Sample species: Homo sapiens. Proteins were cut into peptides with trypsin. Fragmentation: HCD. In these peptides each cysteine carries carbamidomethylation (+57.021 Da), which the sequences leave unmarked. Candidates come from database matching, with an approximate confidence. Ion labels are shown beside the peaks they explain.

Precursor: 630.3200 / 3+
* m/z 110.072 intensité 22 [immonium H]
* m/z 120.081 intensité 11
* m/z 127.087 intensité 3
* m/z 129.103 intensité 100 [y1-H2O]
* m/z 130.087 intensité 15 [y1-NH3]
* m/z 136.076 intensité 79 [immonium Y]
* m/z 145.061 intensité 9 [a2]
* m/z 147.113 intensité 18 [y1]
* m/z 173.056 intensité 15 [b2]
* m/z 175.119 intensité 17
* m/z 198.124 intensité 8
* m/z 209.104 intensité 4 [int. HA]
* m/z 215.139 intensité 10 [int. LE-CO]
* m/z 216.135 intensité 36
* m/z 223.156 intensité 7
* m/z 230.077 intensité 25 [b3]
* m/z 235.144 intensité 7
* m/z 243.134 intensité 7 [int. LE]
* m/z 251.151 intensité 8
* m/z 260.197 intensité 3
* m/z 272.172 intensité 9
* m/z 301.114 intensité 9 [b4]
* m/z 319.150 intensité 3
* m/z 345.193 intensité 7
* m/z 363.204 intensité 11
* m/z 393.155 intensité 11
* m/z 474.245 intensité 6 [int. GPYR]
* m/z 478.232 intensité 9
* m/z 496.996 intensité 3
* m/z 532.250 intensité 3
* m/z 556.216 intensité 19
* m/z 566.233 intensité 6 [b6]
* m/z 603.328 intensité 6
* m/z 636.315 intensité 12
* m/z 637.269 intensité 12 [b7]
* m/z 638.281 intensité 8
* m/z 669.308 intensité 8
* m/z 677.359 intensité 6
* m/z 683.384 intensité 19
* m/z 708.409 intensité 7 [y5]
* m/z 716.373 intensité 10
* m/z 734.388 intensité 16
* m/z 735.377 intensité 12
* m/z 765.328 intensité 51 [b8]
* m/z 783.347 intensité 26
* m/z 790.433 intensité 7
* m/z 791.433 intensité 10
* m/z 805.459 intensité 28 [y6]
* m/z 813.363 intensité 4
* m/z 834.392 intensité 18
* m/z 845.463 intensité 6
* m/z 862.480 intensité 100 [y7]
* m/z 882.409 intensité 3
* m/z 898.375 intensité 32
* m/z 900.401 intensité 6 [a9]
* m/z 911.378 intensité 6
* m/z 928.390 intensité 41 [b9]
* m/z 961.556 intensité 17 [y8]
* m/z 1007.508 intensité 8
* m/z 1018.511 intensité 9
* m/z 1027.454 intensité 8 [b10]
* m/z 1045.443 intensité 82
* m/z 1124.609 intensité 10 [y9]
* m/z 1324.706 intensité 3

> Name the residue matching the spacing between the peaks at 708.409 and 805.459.
With a residue mass of 97.053, proline (P) matches the gap of 97.050.

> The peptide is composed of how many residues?
Length: 17 residues.

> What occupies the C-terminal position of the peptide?
Lysine (K).

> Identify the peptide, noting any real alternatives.
DGGAQHAQYVGPYRLEK
Confidence: fairly high, 90%
Runners-up: none close